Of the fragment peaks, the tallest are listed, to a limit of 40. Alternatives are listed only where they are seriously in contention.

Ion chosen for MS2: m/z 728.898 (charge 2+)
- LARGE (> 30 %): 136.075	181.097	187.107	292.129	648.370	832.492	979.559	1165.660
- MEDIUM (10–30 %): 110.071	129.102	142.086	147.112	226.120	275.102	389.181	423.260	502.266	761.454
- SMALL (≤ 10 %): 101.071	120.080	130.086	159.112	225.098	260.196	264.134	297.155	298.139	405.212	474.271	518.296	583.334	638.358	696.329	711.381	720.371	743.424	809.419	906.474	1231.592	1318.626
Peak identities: 101.07 immonium Q, 120.08 immonium F, 129.10 y1-H2O+, 130.09 y1-NH3+, 136.08 immonium Y, 147.11 y1+, 226.12 PQ internal, 260.20 y2+, 264.13 a2+, 275.10 b2-NH3+, 292.13 b2+, 389.18 PQY internal, 405.21 b6++, 423.26 y3+, 502.27 LPQY internal, 518.30 K(cm)FAL internal, 583.33 y9++, 648.37 y5+, 696.33 b5+, 761.45 y6+, 809.42 b6+, 832.49 y7+, 906.47 b7+, 979.56 y8+, 1165.66 y9+
Possible peptides:
1) YQK(cm)FALPQYLK, leaning, 75%

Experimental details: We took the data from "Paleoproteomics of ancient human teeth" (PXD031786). The sample analysed here came from Homo sapiens. Recorded for this sample: material: ancient tooth. The digesting enzyme was trypsin. Acquired on Orbitrap Exploris 480.